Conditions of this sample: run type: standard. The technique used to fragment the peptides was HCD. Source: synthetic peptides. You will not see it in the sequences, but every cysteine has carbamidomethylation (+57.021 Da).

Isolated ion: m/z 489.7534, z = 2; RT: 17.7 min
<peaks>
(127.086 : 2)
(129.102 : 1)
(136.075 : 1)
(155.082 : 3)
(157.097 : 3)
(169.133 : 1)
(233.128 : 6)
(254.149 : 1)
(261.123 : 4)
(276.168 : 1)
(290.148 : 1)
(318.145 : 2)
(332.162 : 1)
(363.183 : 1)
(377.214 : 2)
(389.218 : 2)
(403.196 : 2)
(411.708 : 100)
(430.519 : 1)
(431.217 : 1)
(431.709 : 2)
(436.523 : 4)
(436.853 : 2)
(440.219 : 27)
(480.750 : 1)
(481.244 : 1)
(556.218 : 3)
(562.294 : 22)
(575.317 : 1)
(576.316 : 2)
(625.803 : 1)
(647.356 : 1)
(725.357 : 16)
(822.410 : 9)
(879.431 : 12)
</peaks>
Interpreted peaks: 127.086 GP-CO internal, 129.102 a2, 136.075 Y immonium, 155.082 GP internal, 157.097 b2, 233.128 PY-CO internal, 254.149 b3, 261.123 PY internal, 276.168 y2, 318.145 GPY internal, 332.162 PYA internal, 363.183 y6 2+, 377.214 y3, 403.196 y7-NH3 2+, 411.708 y7 2+, 431.217 y8-H2O 2+, 431.709 y8-NH3 2+, 440.219 y8 2+, 480.750 p-H2O 2+, 481.244 p-NH3 2+, 562.294 y5, 725.357 y6, 822.410 y7, 879.431 y8
Hits:
* VGPYANTTR: confident
PTMs: none | Elemental formula: C42H67N13O14 | Calculated monoisotopic mass: 977.4930 Da | Order taken from the database: A5-N6, T8-R9